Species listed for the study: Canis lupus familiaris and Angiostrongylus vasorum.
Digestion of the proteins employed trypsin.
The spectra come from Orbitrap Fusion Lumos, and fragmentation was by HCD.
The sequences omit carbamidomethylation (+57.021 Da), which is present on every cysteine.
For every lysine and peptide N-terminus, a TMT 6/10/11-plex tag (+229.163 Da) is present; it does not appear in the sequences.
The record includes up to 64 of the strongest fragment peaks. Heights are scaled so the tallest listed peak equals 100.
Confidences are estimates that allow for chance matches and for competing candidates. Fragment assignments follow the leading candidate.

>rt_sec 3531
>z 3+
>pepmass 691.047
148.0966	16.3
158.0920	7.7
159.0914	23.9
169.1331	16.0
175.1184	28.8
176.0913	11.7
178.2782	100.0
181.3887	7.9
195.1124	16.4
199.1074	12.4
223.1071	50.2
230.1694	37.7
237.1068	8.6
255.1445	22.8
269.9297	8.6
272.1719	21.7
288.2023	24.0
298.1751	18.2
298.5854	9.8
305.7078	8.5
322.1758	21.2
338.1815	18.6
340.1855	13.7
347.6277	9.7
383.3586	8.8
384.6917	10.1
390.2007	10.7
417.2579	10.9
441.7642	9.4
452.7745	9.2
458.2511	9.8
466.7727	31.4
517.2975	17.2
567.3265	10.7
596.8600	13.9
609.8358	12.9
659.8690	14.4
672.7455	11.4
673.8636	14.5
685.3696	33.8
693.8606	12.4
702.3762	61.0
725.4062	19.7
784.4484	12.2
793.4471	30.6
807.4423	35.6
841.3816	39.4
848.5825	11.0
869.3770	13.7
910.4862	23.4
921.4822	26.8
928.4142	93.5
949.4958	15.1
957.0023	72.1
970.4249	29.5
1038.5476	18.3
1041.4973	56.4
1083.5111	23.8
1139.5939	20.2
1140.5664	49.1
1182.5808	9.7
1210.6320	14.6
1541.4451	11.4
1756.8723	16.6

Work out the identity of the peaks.
mz,ion
175.1184,y_1 +R
272.1719,y_2 +P
458.2511,y_3 +W
725.4062,y_6 +GPI
910.4862,y_8 +GQ
1038.5476,y_9 +Q
1139.5939,y_10 +T
1210.6320,y_11 +A
784.4484,y_12(2+) +K
390.2007,b_1 +C
466.7727,b_4(2+) +NKA
517.2975,b_5(2+) +T
609.8358,b_7(2+) +QG
673.8636,b_8(2+) +Q
702.3762,b_9(2+) +G
807.4423,b_11(2+) +PI
158.0920,y_1-NH3
255.1445,y_2-NH3
693.8606,b_9-NH3(2+)
685.3696,prec-NH3(3+)
159.0914,imm(W)
230.1694,tag ion

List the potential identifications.
CNKATQGQGPIWPR
Certainty: 99%
Alternatives: none found

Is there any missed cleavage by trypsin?
After K3; 1 in total.